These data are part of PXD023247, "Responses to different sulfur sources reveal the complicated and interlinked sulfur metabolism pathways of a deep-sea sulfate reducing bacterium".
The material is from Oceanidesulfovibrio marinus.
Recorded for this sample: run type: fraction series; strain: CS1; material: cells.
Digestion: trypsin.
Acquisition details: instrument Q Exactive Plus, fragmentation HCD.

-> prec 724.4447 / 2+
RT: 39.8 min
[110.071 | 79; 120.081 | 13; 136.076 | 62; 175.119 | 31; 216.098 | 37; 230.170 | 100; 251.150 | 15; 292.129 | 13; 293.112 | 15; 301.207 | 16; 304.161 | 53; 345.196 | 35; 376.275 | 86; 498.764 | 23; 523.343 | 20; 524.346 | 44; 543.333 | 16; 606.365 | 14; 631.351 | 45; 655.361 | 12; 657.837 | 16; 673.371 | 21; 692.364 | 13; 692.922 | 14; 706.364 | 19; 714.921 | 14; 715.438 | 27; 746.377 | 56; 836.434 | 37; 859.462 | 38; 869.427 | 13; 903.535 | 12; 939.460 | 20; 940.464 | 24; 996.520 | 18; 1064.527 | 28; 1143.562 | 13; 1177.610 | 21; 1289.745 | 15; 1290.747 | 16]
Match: [+229.1629]-ALESLVTEK[+229.1629]
Match confidence: 90%
Close rivals: none found
Modifications: a TMT 6/10/11-plex tag on the N-terminus and a TMT 6/10/11-plex tag on K9
Formula: C59[13C]8H116N12[15N]2O20
Monoisotopic mass: 1446.8699 Da
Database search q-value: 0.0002
Precursor neutral mass: 1446.875 Da
Order not fixed by the main ion series: L2-E3, S4-V6, T7-E8
Ion assignments: 230.170 (tag ion) | 301.207 (b1+) | 376.275 (y1+) | 543.333 (b3+) | 606.365 (y3+) | 715.438 (precursor-H2O++)